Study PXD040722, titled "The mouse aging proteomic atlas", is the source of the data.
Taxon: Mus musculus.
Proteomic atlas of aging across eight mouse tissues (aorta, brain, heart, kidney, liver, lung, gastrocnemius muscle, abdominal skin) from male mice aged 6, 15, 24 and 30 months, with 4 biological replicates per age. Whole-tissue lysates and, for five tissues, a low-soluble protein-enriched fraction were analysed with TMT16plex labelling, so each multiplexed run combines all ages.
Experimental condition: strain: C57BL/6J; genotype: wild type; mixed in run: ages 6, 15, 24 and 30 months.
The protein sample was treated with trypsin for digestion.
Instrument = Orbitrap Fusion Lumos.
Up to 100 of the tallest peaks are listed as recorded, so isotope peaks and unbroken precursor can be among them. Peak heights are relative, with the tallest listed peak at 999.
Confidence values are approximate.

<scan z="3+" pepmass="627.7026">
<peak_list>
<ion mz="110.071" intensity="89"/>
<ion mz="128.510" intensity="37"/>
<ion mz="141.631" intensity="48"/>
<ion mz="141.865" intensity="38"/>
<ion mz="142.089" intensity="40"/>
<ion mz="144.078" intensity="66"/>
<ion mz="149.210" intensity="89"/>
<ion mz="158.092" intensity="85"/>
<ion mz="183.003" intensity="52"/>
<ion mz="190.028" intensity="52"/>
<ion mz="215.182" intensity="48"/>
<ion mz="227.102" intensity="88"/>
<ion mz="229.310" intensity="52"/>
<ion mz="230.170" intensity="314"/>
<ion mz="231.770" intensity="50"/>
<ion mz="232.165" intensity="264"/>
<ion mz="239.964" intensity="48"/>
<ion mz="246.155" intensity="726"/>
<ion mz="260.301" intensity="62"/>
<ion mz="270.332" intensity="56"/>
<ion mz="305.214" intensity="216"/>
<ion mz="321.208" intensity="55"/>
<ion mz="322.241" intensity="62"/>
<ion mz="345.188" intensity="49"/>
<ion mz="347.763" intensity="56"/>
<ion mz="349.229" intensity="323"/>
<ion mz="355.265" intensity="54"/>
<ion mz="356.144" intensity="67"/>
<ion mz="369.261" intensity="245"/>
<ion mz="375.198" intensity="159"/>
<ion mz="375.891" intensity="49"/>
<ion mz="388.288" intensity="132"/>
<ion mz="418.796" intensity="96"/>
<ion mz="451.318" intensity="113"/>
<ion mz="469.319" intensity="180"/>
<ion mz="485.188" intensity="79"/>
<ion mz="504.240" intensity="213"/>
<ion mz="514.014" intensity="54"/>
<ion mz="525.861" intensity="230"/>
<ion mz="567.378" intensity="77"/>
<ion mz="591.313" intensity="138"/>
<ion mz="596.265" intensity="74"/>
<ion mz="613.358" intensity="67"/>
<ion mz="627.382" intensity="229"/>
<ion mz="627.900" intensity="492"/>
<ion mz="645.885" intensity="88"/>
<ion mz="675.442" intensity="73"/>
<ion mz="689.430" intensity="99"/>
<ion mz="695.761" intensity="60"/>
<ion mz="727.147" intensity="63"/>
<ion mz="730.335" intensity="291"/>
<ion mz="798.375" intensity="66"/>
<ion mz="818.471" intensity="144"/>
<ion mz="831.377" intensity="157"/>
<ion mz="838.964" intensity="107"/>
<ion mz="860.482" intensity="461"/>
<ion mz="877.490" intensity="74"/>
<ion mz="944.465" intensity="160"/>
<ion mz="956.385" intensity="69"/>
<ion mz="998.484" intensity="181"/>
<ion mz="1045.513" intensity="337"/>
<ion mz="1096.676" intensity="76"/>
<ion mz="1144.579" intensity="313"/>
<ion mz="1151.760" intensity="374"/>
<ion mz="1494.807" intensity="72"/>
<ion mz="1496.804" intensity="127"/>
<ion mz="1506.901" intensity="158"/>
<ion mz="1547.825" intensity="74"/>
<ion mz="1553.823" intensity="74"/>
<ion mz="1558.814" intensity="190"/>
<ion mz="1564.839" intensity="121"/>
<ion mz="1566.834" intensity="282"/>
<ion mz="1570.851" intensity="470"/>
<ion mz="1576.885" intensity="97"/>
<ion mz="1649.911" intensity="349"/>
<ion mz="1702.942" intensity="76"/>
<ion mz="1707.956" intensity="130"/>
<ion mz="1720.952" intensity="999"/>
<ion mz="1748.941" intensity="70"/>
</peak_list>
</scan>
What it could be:
  [TMTpro]-K[TMTpro]VTLTPEEEAR: 99%
Modifications: a TMTpro tag on the N-terminus and a TMTpro tag on K1; Share of listed intensity explained: 36%; Backbone bonds with an ion: 8 of 10; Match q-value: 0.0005; Protein match: L-lactate dehydrogenase A chain (Ldha, P06151); Position in protein: 305-315; Protein's organism: Mus musculus; Peptide ends: one end was not made by the enzyme
Ions assigned: 246.155 [y2] | 375.198 [y3] | 504.240 [y4] | 730.335 [y6] | 831.377 [y7] | 944.465 [y8] | 1045.513 [y9] | 1144.579 [y10] | 369.261 [b1^2+] | 418.796 [b2^2+] | 469.319 [b3^2+] | 525.861 [b4^2+] | 1151.760 [b5] | 689.430 [b7^2+] | 1506.901 [b8] | 818.471 [b9^2+] | 158.092 [y1-NH3] | 567.378 [b5-H2O^2+] | 356.144 [internal-PEE] | 485.188 [internal-PEEE] | 305.214 [tag ion]